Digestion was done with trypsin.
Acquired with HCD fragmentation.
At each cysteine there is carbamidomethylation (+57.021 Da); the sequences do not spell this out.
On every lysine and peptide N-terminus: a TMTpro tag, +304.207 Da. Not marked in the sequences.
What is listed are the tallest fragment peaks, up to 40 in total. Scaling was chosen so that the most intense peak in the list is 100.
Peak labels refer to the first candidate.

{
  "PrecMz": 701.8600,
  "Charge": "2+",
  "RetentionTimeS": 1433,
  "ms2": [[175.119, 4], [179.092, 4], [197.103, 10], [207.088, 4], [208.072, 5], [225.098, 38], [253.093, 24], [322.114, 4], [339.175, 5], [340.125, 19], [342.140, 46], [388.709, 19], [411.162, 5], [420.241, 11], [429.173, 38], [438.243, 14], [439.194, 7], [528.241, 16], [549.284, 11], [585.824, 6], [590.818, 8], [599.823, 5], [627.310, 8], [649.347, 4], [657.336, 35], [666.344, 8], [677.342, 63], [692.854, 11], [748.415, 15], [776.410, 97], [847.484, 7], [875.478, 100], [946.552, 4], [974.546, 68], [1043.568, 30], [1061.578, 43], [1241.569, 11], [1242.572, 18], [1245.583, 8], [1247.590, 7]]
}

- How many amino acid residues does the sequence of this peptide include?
  Length: 10 residues.

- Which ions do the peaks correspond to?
  m/z 875.478: b5
m/z 776.410: b4
m/z 974.546: b6
m/z 677.342: b3
m/z 342.140: y3
m/z 1061.578: b7
m/z 225.098: internal SH
m/z 429.173: y4
m/z 657.336: b9 2+
m/z 1043.568: b7-H2O
m/z 253.093: internal HD
m/z 340.125: internal SHD
m/z 528.241: y5
m/z 748.415: a4
m/z 549.284: b2
m/z 692.854: precursor-H2O 2+
m/z 420.241: b1
m/z 197.103: internal SH-CO
m/z 627.310: y6
m/z 590.818: b8-H2O 2+
m/z 439.194: internal VSHD
m/z 847.484: a5
m/z 411.162: y4-H2O
m/z 599.823: b8 2+
m/z 207.088: internal SH-H2O
m/z 946.552: a6
m/z 649.347: a3
m/z 322.114: internal SHD-H2O

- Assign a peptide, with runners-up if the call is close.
  DEQVVVSHDA 0.99